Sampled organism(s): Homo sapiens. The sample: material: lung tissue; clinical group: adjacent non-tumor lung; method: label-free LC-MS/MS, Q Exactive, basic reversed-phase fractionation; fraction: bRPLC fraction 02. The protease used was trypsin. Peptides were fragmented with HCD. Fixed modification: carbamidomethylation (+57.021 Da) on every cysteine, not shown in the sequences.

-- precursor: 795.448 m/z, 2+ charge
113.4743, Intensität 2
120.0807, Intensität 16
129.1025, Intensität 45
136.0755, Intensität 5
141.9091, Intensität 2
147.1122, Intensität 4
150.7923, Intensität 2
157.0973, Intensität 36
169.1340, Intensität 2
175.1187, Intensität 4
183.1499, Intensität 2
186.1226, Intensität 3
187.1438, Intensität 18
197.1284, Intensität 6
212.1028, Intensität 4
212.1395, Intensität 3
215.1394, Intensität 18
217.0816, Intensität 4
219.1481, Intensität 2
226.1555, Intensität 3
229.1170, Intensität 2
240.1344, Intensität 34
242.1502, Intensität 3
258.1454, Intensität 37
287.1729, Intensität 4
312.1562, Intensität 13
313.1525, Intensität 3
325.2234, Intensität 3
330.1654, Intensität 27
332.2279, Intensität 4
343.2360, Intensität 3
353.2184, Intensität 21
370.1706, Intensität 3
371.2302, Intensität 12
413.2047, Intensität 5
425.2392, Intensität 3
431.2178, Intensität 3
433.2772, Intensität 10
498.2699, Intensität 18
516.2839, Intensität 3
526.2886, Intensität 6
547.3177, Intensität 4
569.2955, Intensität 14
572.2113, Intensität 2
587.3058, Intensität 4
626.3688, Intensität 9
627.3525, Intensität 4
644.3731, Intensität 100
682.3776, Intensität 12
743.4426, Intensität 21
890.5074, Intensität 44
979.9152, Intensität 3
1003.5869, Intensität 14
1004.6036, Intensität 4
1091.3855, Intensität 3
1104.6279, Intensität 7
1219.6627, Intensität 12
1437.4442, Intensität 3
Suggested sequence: [+43.0058]-LTLDTIFVPNTGKK [99%]
Modified residues: carbamylation on the N-terminus
Molecular formula: C72H120N18O22
Intensity explained: 90%
From protein: Non-selective voltage-gated ion channel VDAC3 (VDAC3, Q9Y277)
Position in protein: 97-110
Species: Homo sapiens
Residues the ladder does not order: G12-K13
Fragment assignments:
113.4743, Intensität 2 (?)
120.0807, Intensität 16 (F immonium)
129.1025, Intensität 45 (a1)
136.0755, Intensität 5 (?)
141.9091, Intensität 2 (?)
147.1122, Intensität 4 (y1)
150.7923, Intensität 2 (?)
157.0973, Intensität 36 (b1)
169.1340, Intensität 2 (internal-VP-28)
175.1187, Intensität 4 (?)
183.1499, Intensität 2 (?)
186.1226, Intensität 3 (internal-GK)
187.1438, Intensität 18 (internal-TL-28)
197.1284, Intensität 6 (internal-VP)
212.1028, Intensität 4 (internal-PN)
212.1395, Intensität 3 (?)
215.1394, Intensität 18 (internal-TL)
217.0816, Intensität 4 (internal-DT)
219.1481, Intensität 2 (?)
226.1555, Intensität 3 (?)
229.1170, Intensität 2 (internal-LD)
240.1344, Intensität 34 (b2-18)
242.1502, Intensität 3 (?)
258.1454, Intensität 37 (b2)
287.1729, Intensität 4 (internal-TGK)
312.1562, Intensität 13 (internal-TLD-18)
313.1525, Intensität 3 (internal-PNT)
325.2234, Intensität 3 (?)
330.1654, Intensität 27 (internal-TLD)
332.2279, Intensität 4 (y3)
343.2360, Intensität 3 (a3)
353.2184, Intensität 21 (b3-18)
370.1706, Intensität 3 (internal-PNTG)
371.2302, Intensität 12 (b3)
413.2047, Intensität 5 (?)
425.2392, Intensität 3 (?)
431.2178, Intensität 3 (?)
433.2772, Intensität 10 (y4)
498.2699, Intensität 18 (internal-PNTGK)
516.2839, Intensität 3 (?)
526.2886, Intensität 6 (?)
547.3177, Intensität 4 (y5)
569.2955, Intensität 14 (b5-18)
572.2113, Intensität 2 (?)
587.3058, Intensität 4 (b5)
626.3688, Intensität 9 (y6-18)
627.3525, Intensität 4 (y6-17)
644.3731, Intensität 100 (y6)
682.3776, Intensität 12 (b6-18)
743.4426, Intensität 21 (y7)
890.5074, Intensität 44 (y8)
979.9152, Intensität 3 (?)
1003.5869, Intensität 14 (y9)
1004.6036, Intensität 4 (?)
1091.3855, Intensität 3 (?)
1104.6279, Intensität 7 (y10)
1219.6627, Intensität 12 (y11)
1437.4442, Intensität 3 (?)